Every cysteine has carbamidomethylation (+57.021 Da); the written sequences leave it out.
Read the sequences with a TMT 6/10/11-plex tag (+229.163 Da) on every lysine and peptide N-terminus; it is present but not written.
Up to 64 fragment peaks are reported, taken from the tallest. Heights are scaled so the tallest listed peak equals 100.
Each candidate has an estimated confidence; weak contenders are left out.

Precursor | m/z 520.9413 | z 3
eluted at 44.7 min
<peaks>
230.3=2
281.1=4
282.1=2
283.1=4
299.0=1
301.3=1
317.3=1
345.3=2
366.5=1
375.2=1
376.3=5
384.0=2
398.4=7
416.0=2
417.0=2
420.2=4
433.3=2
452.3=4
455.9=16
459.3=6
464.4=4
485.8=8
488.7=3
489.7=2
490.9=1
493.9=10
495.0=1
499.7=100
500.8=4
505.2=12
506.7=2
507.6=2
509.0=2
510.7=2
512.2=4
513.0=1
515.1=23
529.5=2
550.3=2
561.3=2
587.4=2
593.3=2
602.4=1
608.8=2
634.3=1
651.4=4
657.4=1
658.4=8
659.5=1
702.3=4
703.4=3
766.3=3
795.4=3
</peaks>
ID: DALEHDQM[+15.9949]K
Probability correct: 99%
Alternative assignments: none
Modified residues: oxidation on M8; Molecular formula: C60[13C]8H111N15[15N]2O22S; Calculated mass: 1559.8019 Da; Precursor error: +0.1 ppm; Matched intensity: 30%; From protein: UTP--glucose-1-phosphate uridylyltransferase (PAPYR_4416, A0ABQ8UMH6); Protein positions: 300-308; Protein's organism: Paratrimastix pyriformis
Marked peaks:
<peaks>
230.3=2 = unknown
281.1=4 = unknown
282.1=2 = unknown
283.1=4 = unknown
299.0=1 = unknown
301.3=1 = unknown
317.3=1 = unknown
345.3=2 = unknown
366.5=1 = unknown
375.2=1 = unknown
376.3=5 = y1+
384.0=2 = unknown
398.4=7 = b5++
416.0=2 = unknown
417.0=2 = unknown
420.2=4 = unknown
433.3=2 = unknown
452.3=4 = y5++
455.9=16 = b6++
459.3=6 = unknown
464.4=4 = unknown
485.8=8 = unknown
488.7=3 = unknown
489.7=2 = unknown
490.9=1 = unknown
493.9=10 = unknown
495.0=1 = unknown
499.7=100 = unknown
500.8=4 = unknown
505.2=12 = y2-H2O+
506.7=2 = unknown
507.6=2 = unknown
509.0=2 = unknown
510.7=2 = unknown
512.2=4 = unknown
513.0=1 = unknown
515.1=23 = parent-H2O+++
529.5=2 = unknown
550.3=2 = unknown
561.3=2 = unknown
587.4=2 = unknown
593.3=2 = b8++
602.4=1 = unknown
608.8=2 = unknown
634.3=1 = unknown
651.4=4 = y3+
657.4=1 = unknown
658.4=8 = b4+
659.5=1 = b4+ isotope
702.3=4 = unknown
703.4=3 = unknown
766.3=3 = y4+
795.4=3 = b5+
</peaks>

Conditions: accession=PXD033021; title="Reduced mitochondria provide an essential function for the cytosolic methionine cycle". Sample: Paratrimastix pyriformis. Sample details: material: cells; tmt channels: differential centrifugation subcellular fractions (LOPIT). Proteins were digested with trypsin. The peptide ions were fragmented by CID; the mass spectrometer was Orbitrap Fusion. The fragment scans are low resolution (about ±0.5 m/z).